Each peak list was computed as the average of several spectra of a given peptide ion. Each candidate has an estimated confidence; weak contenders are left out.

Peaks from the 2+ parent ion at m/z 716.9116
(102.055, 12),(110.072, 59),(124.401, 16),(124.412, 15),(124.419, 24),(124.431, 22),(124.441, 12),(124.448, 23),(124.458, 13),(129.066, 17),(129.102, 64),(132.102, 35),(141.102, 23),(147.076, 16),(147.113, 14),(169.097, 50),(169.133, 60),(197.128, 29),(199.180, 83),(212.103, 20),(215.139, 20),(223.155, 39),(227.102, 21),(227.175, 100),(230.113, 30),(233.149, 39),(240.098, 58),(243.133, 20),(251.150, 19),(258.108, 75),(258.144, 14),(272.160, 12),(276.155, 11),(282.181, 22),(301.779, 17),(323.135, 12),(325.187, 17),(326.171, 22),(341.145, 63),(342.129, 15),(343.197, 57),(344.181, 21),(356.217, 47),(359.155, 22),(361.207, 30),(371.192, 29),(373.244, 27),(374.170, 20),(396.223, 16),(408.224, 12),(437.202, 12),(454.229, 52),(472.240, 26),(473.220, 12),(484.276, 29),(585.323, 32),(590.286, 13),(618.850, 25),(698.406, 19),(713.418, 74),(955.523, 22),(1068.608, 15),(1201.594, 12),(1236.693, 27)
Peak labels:
147.113	y1 +K
713.418	y7
955.523	y9 +NQ
1068.608	y10 +L
1236.693	y12 +PA
618.850	y12^2
197.128	b2 +PV
129.102	y1-18
272.160	y2-18
169.133	a2
Sequence: PVPALNQPGGIVE[Methyl]K - strong
PTMs: methylation on E13
Chemical formula: C65H109N17O19
Source protein: Large ribosomal subunit protein uL24 (rplX, P60624)
Species: Escherichia coli

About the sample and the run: Source species: Escherichia coli. Fragmentation = HCD.